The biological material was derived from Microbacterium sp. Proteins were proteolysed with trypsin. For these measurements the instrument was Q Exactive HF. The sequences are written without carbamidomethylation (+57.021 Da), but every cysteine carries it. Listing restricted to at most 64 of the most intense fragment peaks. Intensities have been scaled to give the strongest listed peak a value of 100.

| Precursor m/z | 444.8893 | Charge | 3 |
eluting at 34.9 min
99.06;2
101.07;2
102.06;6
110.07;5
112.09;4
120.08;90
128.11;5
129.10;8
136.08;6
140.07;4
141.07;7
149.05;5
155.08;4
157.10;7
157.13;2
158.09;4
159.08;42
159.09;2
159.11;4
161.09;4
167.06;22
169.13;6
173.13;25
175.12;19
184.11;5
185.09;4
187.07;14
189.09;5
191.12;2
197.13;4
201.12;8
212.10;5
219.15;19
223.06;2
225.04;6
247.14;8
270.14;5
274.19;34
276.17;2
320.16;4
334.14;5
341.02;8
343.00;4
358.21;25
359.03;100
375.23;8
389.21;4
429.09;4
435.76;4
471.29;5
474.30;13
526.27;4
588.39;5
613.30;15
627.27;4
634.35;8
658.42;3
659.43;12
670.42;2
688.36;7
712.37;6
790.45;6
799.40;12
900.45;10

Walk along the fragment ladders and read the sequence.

With a charge of 3+, the precursor at m/z 444.8893 amounts to 1331.646 Da as a neutral molecule.

The y series goes from the C-terminus, and its starting value is water plus a proton (19.018):
y1 175.12: +156.10 = R
y2 274.19: +99.07 = V
y3 389.21: +115.02 = D
y4 526.27: +137.06 = H
y5 613.30: +87.03 = S
y6 712.37: +99.07 = V
y7 799.40: +87.03 = S
y8 900.45: +101.05 = T
Delta (MH+ - last y): 432.20 = unidentified residues

b-ion ladder, read starting at the N-terminus, from a single proton (1.007):
b 187.07: +186.06 = a gap that may be W, or A + D, or E + G (this step gives no order)
b 334.14: +147.07 = F

From b 334.14, y 900.45 and the neutral mass: 99.07 = V

The steps fix (186.06 Da)FVTSVSHDVR, where a mass stands for residues that they leave open.

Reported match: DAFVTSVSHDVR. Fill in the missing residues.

DA weighs 186.064, for the gap of 186.06.
Its calculated mass is 1331.647 Da, and the precursor gives 1331.646.

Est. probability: 0.99
Assigned peaks:
* 175.12 = y1
* 274.19 = y2
* 389.21 = y3
* 526.27 = y4
* 613.30 = y5
* 712.37 = y6
* 799.40 = y7
* 900.45 = y8
* 187.07 = b2
* 334.14 = b3
* 158.09 = y1-NH3
* 159.08 = a2
* 110.07 = H immonium
* 112.09 = R-NH3 immonium
* 120.08 = F immonium
Probably co-isolated: VGVYIPGGK, charge 2, m/z 445.26; its peaks: b2 157.10, y4 358.21, y5 471.29, y6 634.35, y8 790.45